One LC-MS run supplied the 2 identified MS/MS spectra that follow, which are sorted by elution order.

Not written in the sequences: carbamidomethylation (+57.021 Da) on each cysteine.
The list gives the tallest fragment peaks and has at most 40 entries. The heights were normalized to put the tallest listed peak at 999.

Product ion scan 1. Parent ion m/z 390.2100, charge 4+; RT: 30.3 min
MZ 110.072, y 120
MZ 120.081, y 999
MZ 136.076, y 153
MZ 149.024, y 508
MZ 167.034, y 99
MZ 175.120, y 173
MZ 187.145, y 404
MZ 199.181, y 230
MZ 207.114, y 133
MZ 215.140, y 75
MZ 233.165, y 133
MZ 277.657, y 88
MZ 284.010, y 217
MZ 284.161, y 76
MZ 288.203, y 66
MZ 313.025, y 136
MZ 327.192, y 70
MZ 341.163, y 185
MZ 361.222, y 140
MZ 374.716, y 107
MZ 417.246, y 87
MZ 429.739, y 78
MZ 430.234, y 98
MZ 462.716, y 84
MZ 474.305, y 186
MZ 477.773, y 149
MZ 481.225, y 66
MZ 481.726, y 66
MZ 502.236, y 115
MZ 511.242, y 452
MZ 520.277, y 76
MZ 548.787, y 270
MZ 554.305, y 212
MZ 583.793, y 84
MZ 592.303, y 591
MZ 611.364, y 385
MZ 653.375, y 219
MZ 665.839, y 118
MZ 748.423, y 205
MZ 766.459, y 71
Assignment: LLFSGYQHHLSVR isolated at M+1 [probable]
Share of listed intensity explained: 52% | Bonds covered: 9 of 12 | Precursor neutral mass: 1556.811 Da (M+1 peak)
Labelled peaks: 110.072 imm(H), 120.081 imm(F), 136.076 imm(Y), 175.120 y1, 199.181 a2, 361.222 y3, 374.716 y6++, 429.739 y7-H2O++, 430.234 y7-NH3++, 474.305 y4, 520.277 y8++, 548.787 y9++, 583.793 y10-NH3++, 592.303 y10++, 611.364 y5, 665.839 y11++, 748.423 y6

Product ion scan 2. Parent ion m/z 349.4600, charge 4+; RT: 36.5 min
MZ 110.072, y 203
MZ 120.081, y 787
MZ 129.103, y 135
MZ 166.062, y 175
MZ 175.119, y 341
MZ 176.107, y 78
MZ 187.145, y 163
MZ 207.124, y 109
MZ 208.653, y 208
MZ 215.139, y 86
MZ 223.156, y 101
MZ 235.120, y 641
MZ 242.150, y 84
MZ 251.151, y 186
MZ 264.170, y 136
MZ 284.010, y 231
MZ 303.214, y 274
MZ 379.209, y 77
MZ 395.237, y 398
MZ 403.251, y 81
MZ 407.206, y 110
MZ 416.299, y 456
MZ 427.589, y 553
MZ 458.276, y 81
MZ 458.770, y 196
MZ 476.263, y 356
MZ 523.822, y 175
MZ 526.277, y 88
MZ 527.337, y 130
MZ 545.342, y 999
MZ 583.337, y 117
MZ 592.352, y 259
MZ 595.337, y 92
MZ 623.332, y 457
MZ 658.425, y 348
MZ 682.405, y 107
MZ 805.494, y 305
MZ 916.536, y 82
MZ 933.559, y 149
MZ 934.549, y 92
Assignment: LPHLQFLELKR isolated at M+1 [probable]; or LPHLQ[Deamidated]FLELKR [unlikely]
The 1 Da shift has two readings: isotope or deamidation.
Share of listed intensity explained: 84% | Bonds covered: 10 of 10 | Precursor neutral mass: 1393.811 Da (M+1 peak)
Labelled peaks, assuming the first: 110.072 imm(H), 120.081 imm(F), 175.119 y1, 207.124 internal PH-CO, 208.653 y3++, 223.156 internal HL-CO, 235.120 internal PH, 242.150 internal LQ, 251.151 internal HL, 264.170 y4-H2O++, 303.214 y2, 379.209 internal HLQ, 395.237 y9+++, 403.251 y6++, 416.299 y3, 427.589 y10+++, 458.276 y7-H2O++, 458.770 y7-NH3++, 476.263 internal PHLQ, 523.822 y8++, 526.277 internal HLQF, 545.342 y4, 592.352 y9++, 623.332 internal PHLQF, 658.425 y5, 805.494 y6, 916.536 y7-NH3, 933.559 y7

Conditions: The sample was prepared from Homo sapiens. The peptides come from proteins digested with trypsin. Fragmentation technique: HCD.